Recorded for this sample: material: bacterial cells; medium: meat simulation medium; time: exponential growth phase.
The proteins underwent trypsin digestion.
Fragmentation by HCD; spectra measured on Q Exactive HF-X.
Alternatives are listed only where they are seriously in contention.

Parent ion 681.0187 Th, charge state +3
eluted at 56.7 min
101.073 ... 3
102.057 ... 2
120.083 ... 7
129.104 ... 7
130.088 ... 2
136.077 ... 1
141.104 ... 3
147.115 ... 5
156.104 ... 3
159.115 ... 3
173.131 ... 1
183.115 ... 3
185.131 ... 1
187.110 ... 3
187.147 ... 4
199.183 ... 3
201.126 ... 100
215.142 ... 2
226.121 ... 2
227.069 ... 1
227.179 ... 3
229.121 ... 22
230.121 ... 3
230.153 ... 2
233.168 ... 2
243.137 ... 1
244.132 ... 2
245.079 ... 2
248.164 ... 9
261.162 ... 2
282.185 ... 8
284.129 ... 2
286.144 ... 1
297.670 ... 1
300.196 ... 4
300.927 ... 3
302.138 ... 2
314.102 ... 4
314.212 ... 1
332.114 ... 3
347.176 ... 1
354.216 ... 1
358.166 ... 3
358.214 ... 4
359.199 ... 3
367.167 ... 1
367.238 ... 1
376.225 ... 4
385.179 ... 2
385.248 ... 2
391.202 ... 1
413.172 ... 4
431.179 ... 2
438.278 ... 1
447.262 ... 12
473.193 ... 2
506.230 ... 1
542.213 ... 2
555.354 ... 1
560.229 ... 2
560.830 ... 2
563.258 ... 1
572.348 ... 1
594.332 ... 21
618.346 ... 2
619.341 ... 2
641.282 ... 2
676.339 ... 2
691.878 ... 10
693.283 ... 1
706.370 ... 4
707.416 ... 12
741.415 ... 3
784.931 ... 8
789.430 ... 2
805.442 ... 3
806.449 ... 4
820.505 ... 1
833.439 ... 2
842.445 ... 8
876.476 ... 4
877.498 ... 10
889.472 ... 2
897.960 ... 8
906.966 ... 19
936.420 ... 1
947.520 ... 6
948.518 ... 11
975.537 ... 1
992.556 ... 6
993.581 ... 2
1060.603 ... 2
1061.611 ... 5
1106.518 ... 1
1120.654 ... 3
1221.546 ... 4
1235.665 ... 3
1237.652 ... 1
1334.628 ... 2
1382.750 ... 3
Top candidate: DIEDSVFDKDGLLFAQTK
How sure: confident, 99%
Theoretical neutral mass: 2040.0052 Da | Explained intensity: 73% | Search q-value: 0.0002 | Protein match: YaaL family protein (RAK27_12065, A0AAW9K4B4) | Protein positions: 35-52 | Species: Carnobacterium maltaromaticum
Ions assigned: immonium Q at 101.073; immonium E at 102.057; immonium F at 120.083; y1-H2O at 129.104; y1-NH3 at 130.088; y1 at 147.115; int(LL-CO) at 199.183; a2 at 201.126; int(IE-CO) at 215.142; int(ED-H2O) at 227.069; int(LL) at 227.179; b2 at 229.121; y2-H2O at 230.153; int(LF-CO) at 233.168; int(IE) at 243.137; int(DK) at 244.132; int(ED) at 245.079; y2 at 248.164; int(LF) at 261.162; int(DSV-H2O) at 284.129; int(DGL) at 286.144; y5++ at 297.670; int(DSV) at 302.138; int(EDS-H2O) at 314.102; int(EDS) at 332.114; int(FAQ) at 347.176; y6++ at 354.216; b3 at 358.166; y3-H2O at 358.214; y3-NH3 at 359.199; y3 at 376.225; int(FDK) at 391.202; y4 at 447.262; b4 at 473.193; int(FDKD) at 506.230; b5-H2O at 542.213; b5 at 560.229; y10++ at 560.830; y5 at 594.332; y11++ at 618.346; b6-H2O at 641.282; y12++ at 691.878; y6 at 707.416; y13++ at 741.415; y14++ at 784.931; y7 at 820.505; y15-H2O++ at 833.439; y15++ at 842.445; y16-H2O++ at 897.960; y16++ at 906.966; y9-NH3 at 975.537; y9 at 992.556; y10 at 1120.654; b11 at 1221.546; b12 at 1334.628; y12 at 1382.750
Looks chimeric with: VSLLAAVSEETIK, charge 2, m/z 680.40; its peaks: b2 at 187.110; b3 at 300.196; b6 at 555.354; y5 at 619.341; y6 at 706.370; y7 at 805.442; y8 at 876.476; y9 at 947.520; y10 at 1060.603